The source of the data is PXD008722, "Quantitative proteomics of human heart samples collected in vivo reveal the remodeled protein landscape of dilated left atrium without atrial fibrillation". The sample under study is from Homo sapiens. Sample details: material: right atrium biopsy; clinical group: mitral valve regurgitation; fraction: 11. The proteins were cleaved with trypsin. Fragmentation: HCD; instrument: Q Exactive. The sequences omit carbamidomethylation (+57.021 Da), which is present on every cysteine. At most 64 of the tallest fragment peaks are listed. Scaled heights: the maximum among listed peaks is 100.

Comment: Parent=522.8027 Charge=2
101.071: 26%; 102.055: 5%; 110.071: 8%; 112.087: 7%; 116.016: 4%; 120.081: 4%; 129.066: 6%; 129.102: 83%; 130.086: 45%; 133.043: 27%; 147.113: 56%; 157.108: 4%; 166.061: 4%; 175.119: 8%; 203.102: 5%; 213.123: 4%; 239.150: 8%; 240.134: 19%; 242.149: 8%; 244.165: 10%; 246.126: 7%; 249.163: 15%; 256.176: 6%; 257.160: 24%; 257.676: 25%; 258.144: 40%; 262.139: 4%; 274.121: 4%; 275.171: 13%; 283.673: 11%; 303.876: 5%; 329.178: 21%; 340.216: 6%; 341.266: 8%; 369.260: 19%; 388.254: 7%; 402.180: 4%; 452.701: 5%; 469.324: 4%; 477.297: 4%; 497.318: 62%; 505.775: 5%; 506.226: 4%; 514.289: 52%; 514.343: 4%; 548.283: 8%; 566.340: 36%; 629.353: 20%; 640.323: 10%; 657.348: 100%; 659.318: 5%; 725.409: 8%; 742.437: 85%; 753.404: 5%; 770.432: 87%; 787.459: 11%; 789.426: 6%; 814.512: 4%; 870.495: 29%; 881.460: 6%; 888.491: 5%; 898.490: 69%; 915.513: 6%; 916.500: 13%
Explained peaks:
147.113,y1
275.171,y2
388.254,y3
548.283,y4
789.426,y6
888.491,y7
256.176,b2
369.260,b3
497.318,b4
249.163,b4++
657.348,b5
329.178,b5++
770.432,b6
898.490,b7
129.102,y1-H2O
130.086,y1-NH3
257.160,y2-H2O
258.144,y2-NH3
659.318,y5-NH3
239.150,b2-NH3
640.323,b5-NH3
753.404,b6-NH3
881.460,b7-NH3
341.266,a3
469.324,a4
629.353,a5
742.437,a6
870.495,a7
514.289,prec-NH3++
242.149,int IQ
246.126,int CL-CO
274.121,int CL
402.180,int IQC
101.071,immonium Q
112.087,immonium R-NH3
133.043,immonium C(cam)
Candidate peptides:
- RVIQCLQK (0.99)
Mods: only the fixed ones
Formula: C44H81N15O12S
Matched intensity: 81%
From protein: AFG1-like ATPase (AFG1L, Q8WV93)
Measured neutral mass: 1043.591 Da